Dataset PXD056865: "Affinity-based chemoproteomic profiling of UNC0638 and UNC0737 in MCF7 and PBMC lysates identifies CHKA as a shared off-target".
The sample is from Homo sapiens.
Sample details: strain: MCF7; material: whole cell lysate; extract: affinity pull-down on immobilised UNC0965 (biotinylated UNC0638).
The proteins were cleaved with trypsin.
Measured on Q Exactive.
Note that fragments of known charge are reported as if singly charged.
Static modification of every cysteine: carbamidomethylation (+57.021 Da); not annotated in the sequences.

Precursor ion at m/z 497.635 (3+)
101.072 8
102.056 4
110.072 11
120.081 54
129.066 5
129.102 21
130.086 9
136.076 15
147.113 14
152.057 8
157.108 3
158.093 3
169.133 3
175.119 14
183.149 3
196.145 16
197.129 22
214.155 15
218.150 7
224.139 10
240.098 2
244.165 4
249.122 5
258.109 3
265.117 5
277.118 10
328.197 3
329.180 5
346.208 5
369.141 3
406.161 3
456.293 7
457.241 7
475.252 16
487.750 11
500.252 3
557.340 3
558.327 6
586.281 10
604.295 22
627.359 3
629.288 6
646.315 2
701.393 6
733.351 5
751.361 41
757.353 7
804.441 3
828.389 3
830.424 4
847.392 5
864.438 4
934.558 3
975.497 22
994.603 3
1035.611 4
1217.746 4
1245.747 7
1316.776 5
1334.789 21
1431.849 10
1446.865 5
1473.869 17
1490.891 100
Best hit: RPSRPINITPLAR
Conf.: 90%
Mods: none
Formula: C65H115N23O17
Monoisotopic mass: 1489.8841 Da
Intensity explained: 27%
Bond coverage: 6 of 12
Protein: E3 SUMO-protein ligase PIAS3 (PIAS3, Q9Y6X2)
Precursor neutral mass: 1489.883 Da
Peak assignments: 157.108 y1-H2O, 158.093 y1-NH3, 175.119 y1, 456.293 y4, 557.340 y5, 804.441 b7-NH3, 934.558 b8, 994.603 y9, 1035.611 b9, 1217.746 a11, 1245.747 b11, 1316.776 b12, 1334.789 y12, 1490.891 precursor